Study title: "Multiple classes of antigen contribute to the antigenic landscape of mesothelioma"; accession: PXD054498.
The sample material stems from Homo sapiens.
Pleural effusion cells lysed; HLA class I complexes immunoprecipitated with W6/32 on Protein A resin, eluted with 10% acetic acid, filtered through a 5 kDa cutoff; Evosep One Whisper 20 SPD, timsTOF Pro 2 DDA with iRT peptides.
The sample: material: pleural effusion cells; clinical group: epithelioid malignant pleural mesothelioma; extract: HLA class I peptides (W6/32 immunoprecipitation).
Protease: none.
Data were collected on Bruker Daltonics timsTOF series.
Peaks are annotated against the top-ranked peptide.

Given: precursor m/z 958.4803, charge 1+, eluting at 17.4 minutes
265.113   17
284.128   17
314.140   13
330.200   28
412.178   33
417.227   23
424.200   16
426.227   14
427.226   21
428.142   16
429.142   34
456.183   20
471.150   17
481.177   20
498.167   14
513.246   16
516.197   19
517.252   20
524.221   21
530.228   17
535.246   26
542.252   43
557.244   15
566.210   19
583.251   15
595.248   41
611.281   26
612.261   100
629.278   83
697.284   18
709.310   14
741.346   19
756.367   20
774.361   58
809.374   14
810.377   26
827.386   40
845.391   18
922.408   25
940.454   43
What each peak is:
  330.200 y3
  417.227 y4
  774.361 y7
  845.391 y8
  427.226 b4
  542.252 b5
  629.278 b6
  827.386 b8
  611.281 b6-H2O
  612.261 b6-NH3
  709.310 b7-NH3
  809.374 b8-H2O
  940.454 precursor-H2O
  314.140 internal-AQN
Possible sequences:
  IAQNDSPTL 99%
Mods: none
Elemental formula: C40H67N11O16
Monoisotopic mass: 957.4767 Da
Precursor error: -3.9 ppm
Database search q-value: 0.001
Protein match: Serine/threonine-protein kinase TAO3 (TAOK3, Q9H2K8)
Protein positions: 233-241
Organism: Homo sapiens
Stretches of unproven order: Q3-N4, P7-T8